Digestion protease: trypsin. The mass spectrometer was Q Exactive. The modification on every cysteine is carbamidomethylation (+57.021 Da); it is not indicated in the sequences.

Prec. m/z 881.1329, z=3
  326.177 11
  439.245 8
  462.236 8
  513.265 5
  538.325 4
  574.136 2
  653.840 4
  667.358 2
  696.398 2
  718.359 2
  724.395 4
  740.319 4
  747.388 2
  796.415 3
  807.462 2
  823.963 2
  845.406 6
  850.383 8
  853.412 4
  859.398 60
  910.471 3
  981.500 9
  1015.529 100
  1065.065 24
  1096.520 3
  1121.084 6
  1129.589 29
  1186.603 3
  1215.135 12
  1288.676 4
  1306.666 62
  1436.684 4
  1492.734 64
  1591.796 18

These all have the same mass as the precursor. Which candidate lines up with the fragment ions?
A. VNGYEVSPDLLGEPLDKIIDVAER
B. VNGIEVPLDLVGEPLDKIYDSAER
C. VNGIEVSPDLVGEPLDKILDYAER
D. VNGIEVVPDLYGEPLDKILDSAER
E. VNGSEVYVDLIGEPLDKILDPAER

B - VNGIEVPLDLVGEPLDKIYDSAER. Matching b and y ions: 0 for A, 16 for B, 5 for C, 5 for D and 0 for E.

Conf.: high
Fragment assignments:
- 462.236: y4
- 513.265: b5
- 538.325: internal PLDLV
- 653.840: y11++
- 718.359: y12++
- 740.319: y6
- 796.415: y14++
- 853.412: y7
- 910.471: y16++
- 981.500: y8
- 1015.529: y18++
- 1065.065: y19++
- 1096.520: y9
- 1121.084: y20-NH3++
- 1129.589: y20++
- 1288.676: y11-H2O
- 1306.666: y11
- 1492.734: y13
- 1591.796: y14